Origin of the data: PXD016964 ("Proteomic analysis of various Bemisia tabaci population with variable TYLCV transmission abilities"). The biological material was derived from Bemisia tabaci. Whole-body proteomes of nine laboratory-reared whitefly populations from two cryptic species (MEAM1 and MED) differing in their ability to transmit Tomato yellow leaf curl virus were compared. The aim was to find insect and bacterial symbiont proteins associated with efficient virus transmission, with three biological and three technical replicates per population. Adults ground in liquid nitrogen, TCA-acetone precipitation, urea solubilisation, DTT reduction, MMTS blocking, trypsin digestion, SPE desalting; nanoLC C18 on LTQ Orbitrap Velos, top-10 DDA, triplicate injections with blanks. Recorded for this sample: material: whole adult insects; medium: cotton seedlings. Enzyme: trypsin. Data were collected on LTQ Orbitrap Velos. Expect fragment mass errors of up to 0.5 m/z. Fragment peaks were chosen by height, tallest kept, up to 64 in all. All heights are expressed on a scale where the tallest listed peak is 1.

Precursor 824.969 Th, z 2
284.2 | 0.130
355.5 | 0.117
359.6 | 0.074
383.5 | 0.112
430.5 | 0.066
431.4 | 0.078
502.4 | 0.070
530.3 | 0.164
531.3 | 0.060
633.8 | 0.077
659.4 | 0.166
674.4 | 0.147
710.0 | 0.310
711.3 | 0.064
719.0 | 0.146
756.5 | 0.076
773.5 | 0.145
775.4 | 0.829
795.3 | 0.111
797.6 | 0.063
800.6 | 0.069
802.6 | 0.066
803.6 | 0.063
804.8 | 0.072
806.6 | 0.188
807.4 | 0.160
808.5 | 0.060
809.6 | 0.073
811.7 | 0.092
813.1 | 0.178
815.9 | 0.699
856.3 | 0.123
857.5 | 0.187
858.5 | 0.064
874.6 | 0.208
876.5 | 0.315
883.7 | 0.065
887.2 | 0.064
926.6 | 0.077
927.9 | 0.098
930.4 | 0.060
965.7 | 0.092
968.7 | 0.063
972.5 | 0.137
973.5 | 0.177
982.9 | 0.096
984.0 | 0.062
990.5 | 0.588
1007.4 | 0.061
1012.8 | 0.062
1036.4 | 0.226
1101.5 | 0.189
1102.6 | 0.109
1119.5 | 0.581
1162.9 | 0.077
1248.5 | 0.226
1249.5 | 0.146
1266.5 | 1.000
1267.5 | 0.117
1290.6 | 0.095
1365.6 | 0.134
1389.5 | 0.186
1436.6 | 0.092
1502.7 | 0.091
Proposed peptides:
1. VLAVFENTPFTAVLK | 99%
Modifications: none
Chemical formula: C79H125N17O21
Theoretical neutral mass: 1647.9236 Da
Cleavages seen: 10 of 14
Protein: Ubiquitin-fold modifier 1 (BEMITA_LOCUS12871, A0A9P0F6Y1)
Residues: 185-199
Taxon: Bemisia tabaci
Order not shown by the fragments: V1-L2, P9-A12
Interpreted peaks: 284.2 -> b3+, 502.4 -> a5+, 530.3 -> b5+, 633.8 -> y11++, 659.4 -> b6+, 674.4 -> y12-H2O++, 710.0 -> y13-H2O++, 719.0 -> y13++, 756.5 -> b7-NH3+, 773.5 -> b7+, 775.4 -> y7+, 815.9 -> prec-H2O++, 856.3 -> b8-H2O+, 857.5 -> b8-NH3+, 874.6 -> b8+, 876.5 -> y8+, 972.5 -> y9-H2O+, 973.5 -> y9-NH3+, 990.5 -> y9+, 1101.5 -> b10-NH3+ or y10-H2O+, 1119.5 -> y10+, 1248.5 -> y11-H2O+, 1249.5 -> y11-H2O+ 13C, 1266.5 -> y11+, 1267.5 -> y11+ 13C, 1290.6 -> b12+, 1365.6 -> y12+, 1389.5 -> b13+, 1436.6 -> y13+, 1502.7 -> b14+